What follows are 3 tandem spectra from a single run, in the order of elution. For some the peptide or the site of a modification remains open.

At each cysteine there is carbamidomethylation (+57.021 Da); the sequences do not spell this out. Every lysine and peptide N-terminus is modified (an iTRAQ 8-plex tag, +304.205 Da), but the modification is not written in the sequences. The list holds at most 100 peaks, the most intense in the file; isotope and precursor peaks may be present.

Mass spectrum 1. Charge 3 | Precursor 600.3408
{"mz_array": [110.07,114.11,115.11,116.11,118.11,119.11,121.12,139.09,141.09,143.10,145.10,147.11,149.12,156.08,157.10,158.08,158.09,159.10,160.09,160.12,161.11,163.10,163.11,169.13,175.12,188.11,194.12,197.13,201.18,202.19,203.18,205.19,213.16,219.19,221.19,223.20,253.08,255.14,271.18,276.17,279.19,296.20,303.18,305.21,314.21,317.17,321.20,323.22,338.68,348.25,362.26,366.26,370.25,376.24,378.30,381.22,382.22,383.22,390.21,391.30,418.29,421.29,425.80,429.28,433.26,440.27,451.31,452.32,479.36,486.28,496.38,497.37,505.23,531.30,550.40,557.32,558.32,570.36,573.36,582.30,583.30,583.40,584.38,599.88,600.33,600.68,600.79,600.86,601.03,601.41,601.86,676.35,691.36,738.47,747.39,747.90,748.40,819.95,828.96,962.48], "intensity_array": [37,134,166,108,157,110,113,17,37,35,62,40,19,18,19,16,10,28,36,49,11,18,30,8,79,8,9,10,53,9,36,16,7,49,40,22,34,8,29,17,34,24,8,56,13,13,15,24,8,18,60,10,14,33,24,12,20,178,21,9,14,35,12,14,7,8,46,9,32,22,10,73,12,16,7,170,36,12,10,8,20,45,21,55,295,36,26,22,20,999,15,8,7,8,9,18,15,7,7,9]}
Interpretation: LKVETDN(deam)NTR
Estimated confidence: 0.70
Neutral mass: 1798.001 Da
Identified fragments:
175.12: y1 +R
276.17: y2 +T
390.21: y3 +N
505.23: y4 +N(deam)
691.36: y9(2+)
418.29: b1 +L
425.80: b2(2+) +K
158.09: y1-17
114.11: reporter ion
115.11: reporter ion
116.11: reporter ion
118.11: reporter ion
119.11: reporter ion
121.12: reporter ion

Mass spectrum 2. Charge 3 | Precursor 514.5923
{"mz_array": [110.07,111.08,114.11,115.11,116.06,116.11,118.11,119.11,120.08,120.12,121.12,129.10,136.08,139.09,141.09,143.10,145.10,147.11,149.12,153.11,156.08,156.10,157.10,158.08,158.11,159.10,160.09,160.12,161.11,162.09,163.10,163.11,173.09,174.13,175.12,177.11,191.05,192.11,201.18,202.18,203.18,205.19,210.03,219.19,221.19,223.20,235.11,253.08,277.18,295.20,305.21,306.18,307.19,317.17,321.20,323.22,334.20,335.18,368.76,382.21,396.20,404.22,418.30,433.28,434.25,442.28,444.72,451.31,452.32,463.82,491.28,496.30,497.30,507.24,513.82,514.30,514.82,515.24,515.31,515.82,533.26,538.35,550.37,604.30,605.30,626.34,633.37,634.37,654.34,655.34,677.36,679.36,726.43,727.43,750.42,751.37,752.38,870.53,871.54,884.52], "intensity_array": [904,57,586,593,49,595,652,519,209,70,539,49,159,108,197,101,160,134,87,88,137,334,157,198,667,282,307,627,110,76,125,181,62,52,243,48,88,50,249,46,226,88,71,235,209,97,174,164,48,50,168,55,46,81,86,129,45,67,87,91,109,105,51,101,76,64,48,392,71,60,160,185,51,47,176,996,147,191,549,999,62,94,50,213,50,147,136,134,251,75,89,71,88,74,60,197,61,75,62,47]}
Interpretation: EGYHFAEGTAR
Estimated confidence: 0.99
Explained intensity: 35% | Neutral mass: 1540.755 Da | Order not shown by the fragments: G8-A10
Identified fragments:
175.12: y1 +R
404.22: y4 +GTA
533.26: y5 +E
604.30: y6 +A
751.37: y7 +F
444.72: y8(2+) +H
434.25: b1 +E
491.28: b2 +G
654.34: b3 +Y
396.20: b4(2+) +H
626.34: a3
110.07: imm(H)
136.08: imm(Y)
114.11: reporter ion
115.11: reporter ion
116.11: reporter ion
118.11: reporter ion
119.11: reporter ion
120.12: reporter ion
121.12: reporter ion
111.08: imm(H) iso1
605.30: y6 iso1
655.34: b3 iso1
752.38: y7 iso1

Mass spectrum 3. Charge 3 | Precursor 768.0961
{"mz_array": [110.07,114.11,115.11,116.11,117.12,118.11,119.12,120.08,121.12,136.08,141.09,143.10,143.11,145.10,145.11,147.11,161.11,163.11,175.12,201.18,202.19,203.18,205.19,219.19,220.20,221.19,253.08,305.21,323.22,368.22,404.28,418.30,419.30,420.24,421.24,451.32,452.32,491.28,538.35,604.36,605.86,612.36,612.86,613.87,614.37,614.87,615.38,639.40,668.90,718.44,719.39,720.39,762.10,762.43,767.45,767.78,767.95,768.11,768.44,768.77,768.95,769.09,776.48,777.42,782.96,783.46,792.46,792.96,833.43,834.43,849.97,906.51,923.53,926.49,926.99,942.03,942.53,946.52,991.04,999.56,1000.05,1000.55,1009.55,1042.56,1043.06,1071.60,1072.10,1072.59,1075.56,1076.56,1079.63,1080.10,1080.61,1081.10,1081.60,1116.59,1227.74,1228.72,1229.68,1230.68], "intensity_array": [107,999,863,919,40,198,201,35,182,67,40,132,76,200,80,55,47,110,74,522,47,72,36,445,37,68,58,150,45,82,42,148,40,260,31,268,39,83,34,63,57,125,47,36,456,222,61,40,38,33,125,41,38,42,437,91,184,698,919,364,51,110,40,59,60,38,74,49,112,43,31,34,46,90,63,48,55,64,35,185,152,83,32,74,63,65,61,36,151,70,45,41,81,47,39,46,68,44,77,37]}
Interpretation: DALDNIEPPTRPLDK
Estimated confidence: 0.99
Explained intensity: 45% | Neutral mass: 2301.266 Da | Order not shown by the fragments: P8-R11, P12-D14
Identified fragments:
451.32: y1 +K
776.48: y4 +PLD
1227.74: y8
614.37: y8(2+)
792.46: y11(2+) +NIE
849.97: y12(2+) +D
906.51: y13(2+) +L
942.03: y14(2+) +A
420.24: b1 +D
491.28: b2 +A
604.36: b3 +L
719.39: b4 +D
833.43: b5 +N
946.52: b6 +I
1075.56: b7 +E
926.49: b14(2+)
605.86: y8-17(2+)
762.10: precursor-18(3+)
114.11: reporter ion
115.11: reporter ion
116.11: reporter ion
117.12: reporter ion
118.11: reporter ion
119.12: reporter ion
121.12: reporter ion
421.24: b1 iso1
452.32: y1 iso1
614.87: y8(2+) iso1
615.38: y8(2+) iso2
720.39: b4 iso1
762.43: precursor-18(3+) iso1
792.96: y11(2+) iso1
834.43: b5 iso1
926.99: b14(2+) iso1
942.53: y14(2+) iso1
1076.56: b7 iso1

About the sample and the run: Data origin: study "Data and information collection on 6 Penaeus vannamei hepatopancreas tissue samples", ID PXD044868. The origin of the sample is Penaeus vannamei. Sample conditions: material: hepatopancreas; treatment: white spot syndrome virus infection; time: 12 h post infection. Proteolysis: trypsin. The measurements were made on Q Exactive HF.